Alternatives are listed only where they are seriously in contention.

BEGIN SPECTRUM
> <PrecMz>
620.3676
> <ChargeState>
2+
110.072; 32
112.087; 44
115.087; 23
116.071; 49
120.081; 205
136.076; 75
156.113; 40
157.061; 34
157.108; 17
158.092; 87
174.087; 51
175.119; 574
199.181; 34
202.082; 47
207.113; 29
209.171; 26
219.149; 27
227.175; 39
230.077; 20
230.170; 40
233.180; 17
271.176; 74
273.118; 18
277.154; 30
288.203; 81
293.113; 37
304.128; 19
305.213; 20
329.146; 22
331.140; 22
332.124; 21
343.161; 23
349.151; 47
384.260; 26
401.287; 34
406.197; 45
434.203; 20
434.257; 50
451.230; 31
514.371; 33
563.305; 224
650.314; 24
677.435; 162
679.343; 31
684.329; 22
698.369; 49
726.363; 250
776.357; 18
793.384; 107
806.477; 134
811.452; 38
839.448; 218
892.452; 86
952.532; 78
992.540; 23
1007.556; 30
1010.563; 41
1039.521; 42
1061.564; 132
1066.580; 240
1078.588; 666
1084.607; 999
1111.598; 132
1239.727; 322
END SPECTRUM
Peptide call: [TMTpro]-EEYLLLR
Estimated confidence: 99%
Other contenders: none
Theoretical neutral mass: 1238.7195 Da
Backbone bonds with an ion: 6 of 6
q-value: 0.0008
Source protein: Ras GTPase-activating-like protein IQGAP1 (IQGAP1, P46940)
Taxon: Homo sapiens
Precursor neutral mass: 1238.721 Da
Assignments: Imm-R-NH3 (112.087) | Imm-Y (136.076) | y1-H2O+ (157.108) | y1-NH3+ (158.092) | y1+ (175.119) | y2-NH3+ (271.176) | y2+ (288.203) | intact tag (305.213) | y3-NH3+ (384.260) | y3+ (401.287) | internal EYL (406.197) | b1+ (434.257) | y4+ (514.371) | b2+ (563.305) | y5+ (677.435) | a3+ (698.369) | b3+ (726.363) | y6+ (806.477) | a4+ (811.452) | b4+ (839.448) | b5+ (952.532) | prec+ (1239.727)

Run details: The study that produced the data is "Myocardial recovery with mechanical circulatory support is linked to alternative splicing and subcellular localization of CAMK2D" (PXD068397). Sampled organism(s): Homo sapiens. Peptides were produced with trypsin as the protease. Tandem mass spectra were obtained on Q Exactive HF-X. Multiply charged fragments may be listed at their singly charged m/z, since the data were charge-deconvoluted.